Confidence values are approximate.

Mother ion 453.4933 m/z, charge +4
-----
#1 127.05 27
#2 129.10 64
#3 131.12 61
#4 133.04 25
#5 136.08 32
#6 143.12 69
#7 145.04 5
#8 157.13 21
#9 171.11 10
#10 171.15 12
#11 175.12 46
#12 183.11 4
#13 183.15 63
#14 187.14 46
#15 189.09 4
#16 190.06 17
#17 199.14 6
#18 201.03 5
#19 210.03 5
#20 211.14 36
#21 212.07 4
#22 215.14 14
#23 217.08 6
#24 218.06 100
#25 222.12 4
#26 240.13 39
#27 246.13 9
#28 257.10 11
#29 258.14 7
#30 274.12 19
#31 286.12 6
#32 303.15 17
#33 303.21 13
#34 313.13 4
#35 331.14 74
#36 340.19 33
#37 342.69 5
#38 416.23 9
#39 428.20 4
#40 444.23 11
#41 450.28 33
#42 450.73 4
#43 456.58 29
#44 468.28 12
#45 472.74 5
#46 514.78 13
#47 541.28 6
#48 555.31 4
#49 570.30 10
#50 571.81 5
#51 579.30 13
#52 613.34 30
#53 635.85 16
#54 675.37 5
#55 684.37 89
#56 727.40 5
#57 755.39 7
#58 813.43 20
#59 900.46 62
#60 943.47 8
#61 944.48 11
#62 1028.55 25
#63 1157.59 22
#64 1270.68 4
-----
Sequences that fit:
* LC(+57.02)GLPLEKSEAYFKR - almost certain
Modified residues: carbamidomethylation on C2
Share of listed intensity explained: 69%
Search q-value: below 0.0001
Taxon: Leishmania tarentolae
Identified fragments: {"175.12": "y1", "303.21": "y2", "450.28": "y3", "613.34": "y4", "342.69": "y5(2+)", "813.43": "y6", "900.46": "y7", "450.73": "y7(2+)", "1028.55": "y8", "514.78": "y8(2+)", "1157.59": "y9", "579.30": "y9(2+)", "1270.68": "y10", "635.85": "y10(2+)", "456.58": "y11(3+)", "274.12": "b2", "331.14": "b3", "444.23": "b4", "541.28": "b5", "570.30": "y9-18(2+)", "675.37": "y11-18(2+)", "313.13": "b3-18", "246.13": "a2", "303.15": "a3", "416.23": "a4", "143.12": "GL-28 internal", "171.11": "GL internal", "183.15": "LP-28 internal", "189.09": "SE-28 internal", "190.06": "C(+57.02)G-28 internal", "211.14": "LP internal", "217.08": "SE internal", "218.06": "C(+57.02)G internal", "240.13": "EK-18 internal", "258.14": "EK internal", "340.19": "PLE internal", "428.20": "C(+57.02)GLP internal", "468.28": "PLEK internal", "555.31": "PLEKS internal", "133.04": "imm. C(cam)", "136.08": "imm. Y"}

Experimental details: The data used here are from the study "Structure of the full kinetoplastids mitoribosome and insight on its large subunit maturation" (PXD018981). The study's record names Leishmania tarentolae and Trypanosoma cruzi cruzi. Enzyme used for proteolysis: trypsin. The fragmentation method was HCD, and the measurements were made on Q Exactive.